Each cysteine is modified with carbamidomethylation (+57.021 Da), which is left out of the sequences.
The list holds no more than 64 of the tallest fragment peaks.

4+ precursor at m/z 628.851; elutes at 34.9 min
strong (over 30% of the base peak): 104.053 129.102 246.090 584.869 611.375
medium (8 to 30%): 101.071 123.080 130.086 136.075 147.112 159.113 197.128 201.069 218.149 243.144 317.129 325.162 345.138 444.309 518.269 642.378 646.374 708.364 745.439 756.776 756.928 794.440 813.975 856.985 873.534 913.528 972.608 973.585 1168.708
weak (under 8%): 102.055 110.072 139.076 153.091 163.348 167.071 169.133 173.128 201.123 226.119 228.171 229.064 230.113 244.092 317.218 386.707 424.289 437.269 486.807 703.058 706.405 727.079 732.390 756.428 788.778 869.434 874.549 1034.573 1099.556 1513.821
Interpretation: MNAQNKLSLTQDPVVKVSEIVAK
Reliability: very high, 99%
PTMs: none
Elemental formula: C109H190N30O35S
Theoretical neutral mass: 2511.3731 Da
Share of listed intensity explained: 74%
Bonds covered: 16 of 22
Source protein: Heat shock 70 kDa protein 4L (HSPA4L, O95757)
Neutral mass: 2511.375 Da
Labelled peaks: 101.071 Imm-Q, 102.055 Imm-E, 104.053 Imm-M, 129.102 y(1)-H2O, 130.086 y(1)-NH3, 147.112 y(1), 159.113 y(3)++, 169.133 PV-CO internal, 197.128 PV internal, 201.123 y(2)-NH3, 218.149 y(2), 228.171 VK internal, 229.064 b(2)-NH3, 230.113 TQ internal, 243.144 NK internal, 244.092 QD internal, 246.090 b(2), 317.129 b(3), 317.218 y(3), 345.138 TQD internal, 424.289 PVVK internal, 437.269 y(8)++, 486.807 y(9)++, 584.869 y(11)++, 642.378 y(12)++, 646.374 y(6), 706.405 y(13)++, 745.439 y(7), 756.428 y(21)+++, 756.928 y(14)++, 794.440 y(22)+++, 856.985 y(16)++, 869.434 b(8)-H2O, 873.534 y(8), 913.528 y(17)++, 972.608 y(9), 1168.708 y(11)

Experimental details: Taxonomy: Homo sapiens. Enzyme used for proteolysis: trypsin. Which fragmentation method? HCD.